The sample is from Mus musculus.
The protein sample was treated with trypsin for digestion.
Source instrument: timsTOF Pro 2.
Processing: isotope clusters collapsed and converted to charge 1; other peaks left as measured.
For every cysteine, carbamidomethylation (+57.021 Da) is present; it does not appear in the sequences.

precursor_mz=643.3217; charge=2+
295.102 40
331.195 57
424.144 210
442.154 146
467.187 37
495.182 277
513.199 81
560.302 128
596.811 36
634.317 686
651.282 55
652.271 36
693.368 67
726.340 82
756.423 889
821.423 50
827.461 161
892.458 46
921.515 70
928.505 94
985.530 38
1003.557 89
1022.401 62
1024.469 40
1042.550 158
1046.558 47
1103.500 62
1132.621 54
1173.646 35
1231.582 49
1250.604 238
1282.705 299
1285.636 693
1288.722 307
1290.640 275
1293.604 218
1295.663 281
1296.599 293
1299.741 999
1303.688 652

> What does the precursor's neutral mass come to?
1284.629 Da, where the mass equals 2 times (m/z − 1.00728).

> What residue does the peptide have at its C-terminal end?
Lysine, K.

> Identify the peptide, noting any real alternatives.
QDGGTAPVAASSPK (0.99)

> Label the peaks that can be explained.
756.423 = y8, 1285.636 = prec, 634.317 = prec-H2O(2+), 827.461 = y9, 1042.550 = y12, 442.154 = b5-NH3, 560.302 = y6, 928.505 = y10, 726.340 = b8, 331.195 = y3, 1024.469 = b12-H2O, 985.530 = y11

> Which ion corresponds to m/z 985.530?
The signal at m/z 985.530 corresponds to y11, namely the last 11 residues (GTAPVAASSPK), charge 1+.